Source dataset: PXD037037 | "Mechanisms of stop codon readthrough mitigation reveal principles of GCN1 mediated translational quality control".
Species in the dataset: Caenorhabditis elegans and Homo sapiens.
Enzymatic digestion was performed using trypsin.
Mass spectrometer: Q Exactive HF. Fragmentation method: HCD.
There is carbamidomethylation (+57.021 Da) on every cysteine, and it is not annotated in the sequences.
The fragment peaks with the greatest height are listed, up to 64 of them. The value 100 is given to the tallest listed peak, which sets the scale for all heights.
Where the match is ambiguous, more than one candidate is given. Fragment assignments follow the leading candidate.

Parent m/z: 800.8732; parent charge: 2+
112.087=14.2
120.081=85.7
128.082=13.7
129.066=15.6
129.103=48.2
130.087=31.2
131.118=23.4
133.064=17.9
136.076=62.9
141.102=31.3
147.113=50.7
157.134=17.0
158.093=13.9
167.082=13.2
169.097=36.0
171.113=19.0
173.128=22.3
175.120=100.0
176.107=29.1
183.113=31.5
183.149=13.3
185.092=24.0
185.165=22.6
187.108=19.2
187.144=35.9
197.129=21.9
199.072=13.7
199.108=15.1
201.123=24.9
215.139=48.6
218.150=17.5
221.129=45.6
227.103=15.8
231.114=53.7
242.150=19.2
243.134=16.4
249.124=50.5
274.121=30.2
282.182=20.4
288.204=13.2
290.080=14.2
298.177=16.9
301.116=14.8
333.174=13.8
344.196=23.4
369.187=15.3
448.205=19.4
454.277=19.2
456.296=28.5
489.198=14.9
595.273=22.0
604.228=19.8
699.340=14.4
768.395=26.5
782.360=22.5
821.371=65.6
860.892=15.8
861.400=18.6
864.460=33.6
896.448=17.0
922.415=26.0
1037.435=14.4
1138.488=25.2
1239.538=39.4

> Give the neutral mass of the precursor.
Neutral mass = 2 × (m/z − 1.00728) = 1599.732 Da.

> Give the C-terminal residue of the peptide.
Lysine (K)

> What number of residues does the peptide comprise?
Its length is 14 residues.

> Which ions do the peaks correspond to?
120.081 -> imm(F), 821.371 -> y7, 231.114 -> b2-H2O, 147.113 -> y1, 249.124 -> b2, 129.103 -> y1-H2O, 221.129 -> a2, 1239.538 -> y11, 130.087 -> y1-NH3, 922.415 -> y8, 1138.488 -> y10, 201.123 -> y2-NH3, 344.196 -> b3-H2O, 595.273 -> y5, 604.228 -> int. PEFDD, 448.205 -> y4, 218.150 -> y2, 489.198 -> int. PEFD, 1037.435 -> y9, 333.174 -> y3

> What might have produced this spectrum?
FTITTDTPEFDDAK (99%)

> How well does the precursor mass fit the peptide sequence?
m/z calculated: 800.8725. Resulting error: +0.9 ppm.